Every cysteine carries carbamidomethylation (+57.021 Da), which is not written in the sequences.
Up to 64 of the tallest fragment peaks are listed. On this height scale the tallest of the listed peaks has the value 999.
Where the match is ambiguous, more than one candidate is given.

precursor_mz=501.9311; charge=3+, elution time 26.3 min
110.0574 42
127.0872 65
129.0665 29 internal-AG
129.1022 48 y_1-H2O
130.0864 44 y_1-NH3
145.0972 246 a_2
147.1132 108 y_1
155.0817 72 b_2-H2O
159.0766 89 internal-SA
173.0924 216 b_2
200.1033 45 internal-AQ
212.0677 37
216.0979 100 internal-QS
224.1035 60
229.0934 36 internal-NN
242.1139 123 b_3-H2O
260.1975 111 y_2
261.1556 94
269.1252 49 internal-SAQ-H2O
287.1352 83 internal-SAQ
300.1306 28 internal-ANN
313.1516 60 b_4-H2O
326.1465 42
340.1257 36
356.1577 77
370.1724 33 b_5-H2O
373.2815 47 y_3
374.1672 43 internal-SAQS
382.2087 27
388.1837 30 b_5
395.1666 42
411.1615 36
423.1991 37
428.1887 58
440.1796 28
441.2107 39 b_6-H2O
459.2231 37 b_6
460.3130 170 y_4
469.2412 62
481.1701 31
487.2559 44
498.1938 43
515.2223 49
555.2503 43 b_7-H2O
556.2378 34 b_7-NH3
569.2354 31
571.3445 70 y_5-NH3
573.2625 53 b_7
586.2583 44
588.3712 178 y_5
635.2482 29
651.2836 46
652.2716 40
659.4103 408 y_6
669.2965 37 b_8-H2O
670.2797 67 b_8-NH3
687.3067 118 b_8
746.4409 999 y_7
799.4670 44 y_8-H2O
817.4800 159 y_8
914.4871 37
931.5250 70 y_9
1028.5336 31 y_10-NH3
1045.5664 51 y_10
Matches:
  ATSAGANNASAQSLLK - very strong
Precursor mass error: +1.7 ppm; Cleavages seen: 12 of 15; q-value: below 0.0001; Protein match: Proteasome subunit alpha type (SMACR_06967, A0A8S8ZLQ7); Taxon: Sordaria macrospora; Observed mass: 1502.771 Da; Order not fixed by the main ion series: A1-T2, S3-G5

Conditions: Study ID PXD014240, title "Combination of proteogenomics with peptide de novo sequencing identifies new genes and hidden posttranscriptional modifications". Sample origin: Sordaria macrospora. Cleavage enzyme: trypsin.